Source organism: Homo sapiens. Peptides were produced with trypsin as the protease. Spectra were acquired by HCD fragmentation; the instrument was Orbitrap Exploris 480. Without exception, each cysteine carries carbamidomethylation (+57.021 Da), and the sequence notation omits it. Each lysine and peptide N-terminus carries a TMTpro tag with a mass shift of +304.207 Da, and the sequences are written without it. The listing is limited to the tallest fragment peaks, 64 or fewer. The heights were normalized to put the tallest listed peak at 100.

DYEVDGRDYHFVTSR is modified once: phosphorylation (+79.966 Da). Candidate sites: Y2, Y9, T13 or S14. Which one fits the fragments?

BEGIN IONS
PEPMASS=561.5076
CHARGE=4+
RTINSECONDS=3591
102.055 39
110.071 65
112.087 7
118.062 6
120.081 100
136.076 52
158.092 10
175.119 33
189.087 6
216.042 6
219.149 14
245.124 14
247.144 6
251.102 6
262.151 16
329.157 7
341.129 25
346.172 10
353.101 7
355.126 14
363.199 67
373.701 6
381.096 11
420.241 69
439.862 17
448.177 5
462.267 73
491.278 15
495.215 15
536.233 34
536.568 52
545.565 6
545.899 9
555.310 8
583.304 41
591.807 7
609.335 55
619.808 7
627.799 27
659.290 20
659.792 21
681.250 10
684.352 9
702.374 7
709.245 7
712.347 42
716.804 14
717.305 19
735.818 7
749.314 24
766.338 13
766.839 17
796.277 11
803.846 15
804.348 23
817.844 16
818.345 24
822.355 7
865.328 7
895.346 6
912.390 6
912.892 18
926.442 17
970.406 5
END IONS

The peptide is DYEVDGRDY(ph)HFVTSR; the site is Y9. ion(s): y3 at 363.199, y4 at 462.267 and y5 at 609.335 | fits: Y9 | does not fit: T13. There is a fit between y3 at 363.199, y4 at 462.267 and y5 at 609.335 and Y9, and none between y3 at 363.199, y4 at 462.267 and y5 at 609.335 and S14. On the basis of b2 at 583.304, b8(2+) at 627.799 and b3 at 712.347, the site that fits is Y9, not Y2.

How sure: 0.99
Peaks accounted for: 120.081: immonium F; 462.267: y4; 420.241: b1; 363.199: y3; 110.071: immonium H; 609.335: y5; 136.076: immonium Y; 712.347: b3; 583.304: b2; 102.055: immonium E; 175.119: y1; 627.799: b8(2+); 818.345: b10(2+)+i; 749.314: b9(2+); 659.792: y10(2+)+i; 659.290: y10(2+); 717.305: y11(2+)+i; 926.442: b5; 439.862: y10(3+); 766.839: y12(2+)+i; 817.844: b10(2+); 262.151: y2; 495.215: y7(2+); 716.804: y11(2+); 245.124: y2-NH3; 219.149: int(FV-CO); 766.338: y12(2+); 381.096: int(Y(ph)H); 158.092: y1-NH3; 346.172: y3-NH3; 684.352: a3; 545.899: b10(3+)+i; 555.310: a2; 353.101: int(Y(ph)H-CO); 329.157: int(DGR); 112.087: immonium R-NH3; 545.565: b10(3+); 216.042: immonium Y(ph); 373.701: y6(2+); 247.144: int(FV); 912.390: y14(2+); 189.087: int(TS)